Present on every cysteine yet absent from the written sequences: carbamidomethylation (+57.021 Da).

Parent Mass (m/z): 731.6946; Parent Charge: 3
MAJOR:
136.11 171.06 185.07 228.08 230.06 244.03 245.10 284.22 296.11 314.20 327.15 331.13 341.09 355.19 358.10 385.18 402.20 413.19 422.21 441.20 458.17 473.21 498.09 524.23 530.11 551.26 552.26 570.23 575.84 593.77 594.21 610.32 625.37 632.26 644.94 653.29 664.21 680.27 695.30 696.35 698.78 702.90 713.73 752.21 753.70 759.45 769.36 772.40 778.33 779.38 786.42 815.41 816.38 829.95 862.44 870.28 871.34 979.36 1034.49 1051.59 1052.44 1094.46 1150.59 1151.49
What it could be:
1. VALEENLTQTSQTNIEM[+15.9949]QK (0.99)
Modified residues: oxidation on M17; Calculated mass: 2192.0631 Da; Backbone bonds with an ion: 10 of 18; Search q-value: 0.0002; Neutral mass: 2192.062 Da; Residues whose order the peaks leave open: V1-A2, E5-T8, Q9-T10, Q12-T13, M17-K19
Identified fragments: b2 at 171.06 | b3 at 284.22 | b4 at 413.19 | y3 at 422.21 | y4 at 551.26 | b11 2+ at 593.77 | y5 at 664.21 | b7 or y13 2+ at 769.36 | y6 at 778.33 | b8 at 870.28 | y9 at 1094.46

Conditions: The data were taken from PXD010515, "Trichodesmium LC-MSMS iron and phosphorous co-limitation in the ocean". The sample derives from Trichodesmium erythraeum IMS101. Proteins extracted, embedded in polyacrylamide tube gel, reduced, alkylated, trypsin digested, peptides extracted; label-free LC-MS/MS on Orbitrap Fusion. Conditions of this sample: strain: IMS101. Protease used: trypsin. Spectra were acquired on Orbitrap Fusion. Fragment tolerance: 0.5 m/z.